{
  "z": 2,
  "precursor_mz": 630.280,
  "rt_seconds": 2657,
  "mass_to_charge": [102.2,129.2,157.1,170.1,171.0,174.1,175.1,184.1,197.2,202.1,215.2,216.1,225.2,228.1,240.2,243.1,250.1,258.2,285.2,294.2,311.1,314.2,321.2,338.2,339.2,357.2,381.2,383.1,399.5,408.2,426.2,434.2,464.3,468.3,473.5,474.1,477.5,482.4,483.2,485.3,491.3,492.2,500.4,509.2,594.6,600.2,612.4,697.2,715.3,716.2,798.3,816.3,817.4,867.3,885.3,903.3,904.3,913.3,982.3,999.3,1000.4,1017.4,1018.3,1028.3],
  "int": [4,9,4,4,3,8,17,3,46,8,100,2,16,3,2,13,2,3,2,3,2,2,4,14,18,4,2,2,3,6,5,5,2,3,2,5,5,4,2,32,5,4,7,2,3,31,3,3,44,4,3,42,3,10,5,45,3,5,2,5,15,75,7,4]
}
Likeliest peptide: EINSTDDFYR (99%)
PTMs: none
Elemental formula: C54H78N14O21
Matched intensity: 73%
Cleavages seen: 8 of 9
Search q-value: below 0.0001
Observed mass: 1258.545 Da
Order not shown by the fragments: E1-I2
Peak labels: a1 102.2, y1-H2O 157.1, y1 175.1, a2 215.2, b2-H2O 225.2, b2 243.1, y2-NH3 321.2, y2 338.2, b3-H2O 339.2, b3 357.2, b4-H2O 426.2, y3-NH3 468.3, y3 485.3, y8²⁺ 509.2, y4 600.2, y5-H2O 697.2, y5 715.3, y5 isotope 716.2, y6-H2O 798.3, y6 816.3, y6 isotope 817.4, y7-H2O 885.3, y7 903.3, y8-H2O 999.3, y8-NH3 1000.4, y8 1017.4, y8 isotope 1018.3

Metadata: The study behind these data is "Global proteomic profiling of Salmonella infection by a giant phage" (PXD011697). Species sampled: Salmonella phage SPN3US. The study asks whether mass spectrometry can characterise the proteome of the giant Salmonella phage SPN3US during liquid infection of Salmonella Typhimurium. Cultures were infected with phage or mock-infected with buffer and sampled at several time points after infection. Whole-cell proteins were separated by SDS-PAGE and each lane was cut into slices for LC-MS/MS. Recorded for this sample: material: cells; medium: M9CA medium with glucose. Peptides were generated by digestion with trypsin. Tandem mass spectra were obtained on Orbitrap Fusion Lumos. The fragment scans are low resolution (about ±0.5 m/z).